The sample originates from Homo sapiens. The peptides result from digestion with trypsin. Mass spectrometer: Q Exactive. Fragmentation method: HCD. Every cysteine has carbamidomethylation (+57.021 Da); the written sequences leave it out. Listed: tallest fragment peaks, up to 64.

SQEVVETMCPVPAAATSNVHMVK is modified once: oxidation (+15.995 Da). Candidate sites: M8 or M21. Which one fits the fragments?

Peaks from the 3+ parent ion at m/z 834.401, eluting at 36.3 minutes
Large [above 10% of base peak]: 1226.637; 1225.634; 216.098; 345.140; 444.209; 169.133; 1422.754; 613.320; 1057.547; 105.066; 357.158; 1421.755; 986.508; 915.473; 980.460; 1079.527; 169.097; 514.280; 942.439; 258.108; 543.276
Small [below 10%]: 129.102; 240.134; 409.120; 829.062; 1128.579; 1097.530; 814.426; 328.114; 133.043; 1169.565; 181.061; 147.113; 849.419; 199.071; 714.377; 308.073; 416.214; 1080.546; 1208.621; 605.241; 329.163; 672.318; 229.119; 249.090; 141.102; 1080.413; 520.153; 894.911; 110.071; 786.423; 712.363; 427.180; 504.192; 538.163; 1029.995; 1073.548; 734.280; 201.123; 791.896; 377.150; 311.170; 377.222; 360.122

The answer is M8, corresponding to SQEVVETM(+15.99)CPVPAAATSNVHMVK. A fit to y12^2+ at 613.320, y10 at 1057.547 and y12 at 1225.634 is obtained with M8 and not with M21.

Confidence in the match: very high
Fragment ions: y1 147.113, y3 377.222, y4 514.280, y7 814.426, y8 915.473, y9 986.508, y10 1057.547, y11 1128.579, y12 1225.634, y12^2+ 613.320, y14 1421.755, b2 216.098, b3 345.140, b4 444.209, b5 543.276, b6 672.318, y1-H2O 129.102, b2-NH3 199.071, b3-NH3 328.114, b4-NH3 427.180, a4 416.214, internal PA-CO 141.102, internal PA 169.097, internal EV-CO 201.123, internal EV 229.119, internal PAA 240.134, internal TM(+15.99) 249.090, internal QE 258.108, internal M(+15.99)C 308.073, internal PAAA 311.170, internal CPV 357.158, internal TM(+15.99)C 409.120, internal M(+15.99)CPV 504.192, internal ETM(+15.99)C 538.163, imm H 110.071, imm C(cam) 133.043, y12 13C 1226.637, y14 13C 1422.754